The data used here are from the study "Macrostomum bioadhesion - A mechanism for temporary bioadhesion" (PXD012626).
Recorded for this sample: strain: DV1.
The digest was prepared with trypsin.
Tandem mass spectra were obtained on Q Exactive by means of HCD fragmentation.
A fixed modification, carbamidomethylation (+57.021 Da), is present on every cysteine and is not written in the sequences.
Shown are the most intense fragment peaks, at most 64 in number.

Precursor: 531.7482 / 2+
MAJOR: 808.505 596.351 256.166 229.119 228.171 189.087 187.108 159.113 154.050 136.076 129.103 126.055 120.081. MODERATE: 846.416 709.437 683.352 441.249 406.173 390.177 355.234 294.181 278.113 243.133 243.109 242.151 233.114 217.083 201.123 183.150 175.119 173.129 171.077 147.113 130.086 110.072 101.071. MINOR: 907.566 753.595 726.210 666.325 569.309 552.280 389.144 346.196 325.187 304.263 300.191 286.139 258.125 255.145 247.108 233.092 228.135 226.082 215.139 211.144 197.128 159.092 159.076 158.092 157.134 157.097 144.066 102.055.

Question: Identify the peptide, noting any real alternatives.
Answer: SEYNQFFK (99%)

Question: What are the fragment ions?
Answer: 147.113 (y1), 294.181 (y2), 441.249 (y3), 569.309 (y4), 683.352 (y5), 846.416 (y6), 217.083 (b2), 129.103 (y1-H2O), 130.086 (y1-NH3), 552.280 (y4-NH3), 666.325 (y5-NH3), 189.087 (a2), 390.177 (int. NQF), 406.173 (int. YNQ), 101.071 (imm. Q), 102.055 (imm. E), 120.081 (imm. F), 136.076 (imm. Y)

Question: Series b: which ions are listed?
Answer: b2.

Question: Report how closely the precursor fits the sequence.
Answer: m/z calculated: 531.7482. Resulting error: 0.0 ppm.

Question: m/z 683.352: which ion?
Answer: It is y5 at m/z 683.352: the last 5 residues (NQFFK), charge 1+.